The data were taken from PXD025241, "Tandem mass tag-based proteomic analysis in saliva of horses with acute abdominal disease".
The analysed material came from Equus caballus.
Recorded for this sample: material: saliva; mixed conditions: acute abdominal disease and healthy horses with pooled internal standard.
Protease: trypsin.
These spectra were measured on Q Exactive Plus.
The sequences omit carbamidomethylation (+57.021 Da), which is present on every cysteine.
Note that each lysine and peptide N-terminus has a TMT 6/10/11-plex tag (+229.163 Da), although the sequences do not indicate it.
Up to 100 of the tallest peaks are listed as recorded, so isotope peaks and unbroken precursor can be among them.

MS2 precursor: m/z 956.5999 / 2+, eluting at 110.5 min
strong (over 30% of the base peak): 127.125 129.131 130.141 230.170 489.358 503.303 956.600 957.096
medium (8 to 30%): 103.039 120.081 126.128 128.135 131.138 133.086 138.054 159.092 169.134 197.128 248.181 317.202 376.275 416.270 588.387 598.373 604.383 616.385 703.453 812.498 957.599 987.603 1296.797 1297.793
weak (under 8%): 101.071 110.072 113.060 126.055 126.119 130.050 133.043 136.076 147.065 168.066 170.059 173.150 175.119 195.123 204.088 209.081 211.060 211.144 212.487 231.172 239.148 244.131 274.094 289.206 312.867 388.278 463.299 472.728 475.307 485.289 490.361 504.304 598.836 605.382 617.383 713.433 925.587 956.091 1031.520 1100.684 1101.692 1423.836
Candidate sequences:
1) SVSLPVIGQVVDLK | confident
PTMs: only the fixed ones
Molecular formula: C82[13C]8H156N18[15N]2O24
Backbone bonds with an ion: 11 of 13
Precursor neutral mass: 1911.185 Da
Peptide ends: one end was not made by the enzyme
Peak assignments:
reporter ion 127.13
reporter ion 130.14
precursor^2 956.60
reporter ion 129.13
precursor^2 iso1 957.10
tag ion 230.17
b3 503.30
y2 489.36
reporter ion 126.13
reporter ion 128.14
b4 616.39
precursor^2 iso2 957.60
y1 376.28
internal PV 197.13
y10 1296.80
reporter ion 131.14
y10 iso1 1297.79
b1 317.20
b2 416.27
b6 812.50
internal PV-28 169.13
y4 703.45
y3 604.38
a4 588.39
y7 987.60
b4-18 598.37
b3 iso1 504.30
a3 475.31
b7 925.59
b3-18 485.29
a1 289.21
a2 388.28
imm(Q) 101.07
y8 1100.68
b5 713.43
y3 iso1 605.38
b12 1423.84
internal LP 211.14
y8 iso1 1101.69
reporter ion 126.12
y2 iso1 490.36
tag ion iso1 231.17